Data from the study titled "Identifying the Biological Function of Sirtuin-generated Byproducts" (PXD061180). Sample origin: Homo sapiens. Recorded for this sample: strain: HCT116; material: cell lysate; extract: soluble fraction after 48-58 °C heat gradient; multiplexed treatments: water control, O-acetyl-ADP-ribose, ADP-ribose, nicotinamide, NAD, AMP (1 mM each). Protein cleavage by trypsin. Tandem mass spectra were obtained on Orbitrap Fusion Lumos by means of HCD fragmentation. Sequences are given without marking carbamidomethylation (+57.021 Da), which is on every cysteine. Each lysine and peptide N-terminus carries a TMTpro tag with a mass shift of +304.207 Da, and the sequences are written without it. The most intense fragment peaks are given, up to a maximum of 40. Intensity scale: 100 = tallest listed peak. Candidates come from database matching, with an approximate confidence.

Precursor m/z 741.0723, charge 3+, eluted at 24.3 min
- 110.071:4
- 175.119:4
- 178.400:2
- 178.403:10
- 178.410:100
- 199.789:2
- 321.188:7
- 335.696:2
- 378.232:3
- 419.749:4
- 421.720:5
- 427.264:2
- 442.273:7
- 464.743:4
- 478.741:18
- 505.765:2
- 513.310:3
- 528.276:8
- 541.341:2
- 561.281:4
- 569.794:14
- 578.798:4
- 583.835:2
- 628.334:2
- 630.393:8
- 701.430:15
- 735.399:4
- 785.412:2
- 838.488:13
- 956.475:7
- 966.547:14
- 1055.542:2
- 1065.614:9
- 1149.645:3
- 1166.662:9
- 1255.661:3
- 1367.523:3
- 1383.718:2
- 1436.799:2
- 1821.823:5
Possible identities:
- HVEDGNVTVQHAALSALR (almost certain)
Mods: only the fixed ones
Precursor error: +0.7 ppm
Backbone bonds with an ion: 13 of 17
Organism: Homo sapiens
Observed mass: 2220.195 Da
Peak assignments:
Imm-H 110.071
y1 175.119
b3^2 335.696
y8^2 419.749
b5^2 421.720
b1 442.273
b6^2 478.741
b7^2 528.276
b2 541.341
b8-H2O^2 569.794
b8^2 578.798
y11^2 583.835
b9^2 628.334
y6 630.393
y7 701.430
prec-NH3^3 735.399
b4 785.412
y8 838.488
b6 956.475
y9 966.547
b7 1055.542
y10 1065.614
y11-NH3 1149.645
y11 1166.662
b9 1255.661
b10 1383.718
y14 1436.799